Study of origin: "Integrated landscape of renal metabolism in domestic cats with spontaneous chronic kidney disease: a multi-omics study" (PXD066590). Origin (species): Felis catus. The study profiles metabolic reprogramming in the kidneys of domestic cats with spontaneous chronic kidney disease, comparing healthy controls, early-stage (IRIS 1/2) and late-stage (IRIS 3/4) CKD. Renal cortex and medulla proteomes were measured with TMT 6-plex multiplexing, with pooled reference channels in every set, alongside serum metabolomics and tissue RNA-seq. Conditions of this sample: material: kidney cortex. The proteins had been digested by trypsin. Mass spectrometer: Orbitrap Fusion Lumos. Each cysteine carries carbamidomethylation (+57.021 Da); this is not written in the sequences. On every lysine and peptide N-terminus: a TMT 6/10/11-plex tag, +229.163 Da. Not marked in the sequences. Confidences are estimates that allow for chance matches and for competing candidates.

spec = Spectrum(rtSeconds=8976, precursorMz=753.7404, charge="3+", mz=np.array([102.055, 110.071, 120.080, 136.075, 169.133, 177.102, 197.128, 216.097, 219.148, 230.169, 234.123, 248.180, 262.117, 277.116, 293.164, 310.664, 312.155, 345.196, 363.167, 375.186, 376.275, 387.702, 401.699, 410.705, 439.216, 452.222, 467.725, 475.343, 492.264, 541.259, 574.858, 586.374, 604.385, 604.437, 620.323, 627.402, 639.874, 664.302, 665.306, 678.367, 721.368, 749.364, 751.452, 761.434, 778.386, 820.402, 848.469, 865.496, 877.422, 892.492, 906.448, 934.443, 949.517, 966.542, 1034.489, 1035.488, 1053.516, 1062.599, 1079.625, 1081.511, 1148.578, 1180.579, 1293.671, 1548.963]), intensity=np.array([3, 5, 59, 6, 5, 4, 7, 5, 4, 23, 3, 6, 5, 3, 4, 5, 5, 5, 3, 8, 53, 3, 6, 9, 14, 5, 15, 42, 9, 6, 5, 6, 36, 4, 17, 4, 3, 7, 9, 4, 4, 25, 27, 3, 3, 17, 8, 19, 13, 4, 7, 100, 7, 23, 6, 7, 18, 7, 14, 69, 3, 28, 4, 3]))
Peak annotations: 376.28 [y1], 475.34 [y2], 604.39 [y3], 751.45 [y4], 865.50 [y5], 966.54 [y6], 1079.63 [y7], 345.20 [b1], 492.26 [b2], 620.32 [b3], 749.36 [b4], 820.40 [b5], 877.42 [b6], 934.44 [b7], 1081.51 [b8], 1180.58 [b9], 1293.67 [b10], 586.37 [y3-H2O], 848.47 [y5-NH3], 949.52 [y6-NH3], 1062.60 [y7-NH3], 721.37 [a4], 906.45 [a7], 1053.52 [a8], 216.10 [internal TN], 234.12 [internal NF-CO], 262.12 [internal NF], 277.12 [internal FE], 363.17 [internal TNF], 102.06 [imm(E)], 120.08 [imm(F)], 230.17 [cleaved tag]
Matches:
#1 DFQEAGGFVLTNFEVK [0.99]
PTMs: only the fixed ones; Elemental formula: C99[13C]8H161N21[15N]2O30; Theoretical neutral mass: 2258.1989 Da; Explained intensity: 78%; Backbone bonds with an ion: 15 of 15; Precursor neutral mass: 2258.199 Da